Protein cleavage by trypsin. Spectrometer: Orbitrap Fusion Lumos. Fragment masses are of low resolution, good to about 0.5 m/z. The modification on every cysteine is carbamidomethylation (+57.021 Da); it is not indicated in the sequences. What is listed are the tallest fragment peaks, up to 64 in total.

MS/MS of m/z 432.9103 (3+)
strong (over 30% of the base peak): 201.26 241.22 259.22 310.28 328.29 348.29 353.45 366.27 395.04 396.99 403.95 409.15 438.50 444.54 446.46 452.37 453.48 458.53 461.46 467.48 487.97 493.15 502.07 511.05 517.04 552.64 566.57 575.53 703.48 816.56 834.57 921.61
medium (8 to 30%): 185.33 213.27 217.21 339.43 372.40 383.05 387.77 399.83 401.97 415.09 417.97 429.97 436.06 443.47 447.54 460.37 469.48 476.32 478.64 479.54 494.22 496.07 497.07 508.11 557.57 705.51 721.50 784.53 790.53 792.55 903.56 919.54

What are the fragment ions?
m/z 366.27: b3 +EVH
m/z 721.50: b6 +KKV
m/z 834.57: b7 +I
m/z 417.97: b7^2+
m/z 467.48: b8^2+ +V
m/z 511.05: b9^2+ +S
m/z 575.53: b10^2+ +E
m/z 476.32: b4-H2O
m/z 201.26: a2

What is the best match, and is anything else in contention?
EVHKKVIVSEE
Certainty: 99%
Other contenders: none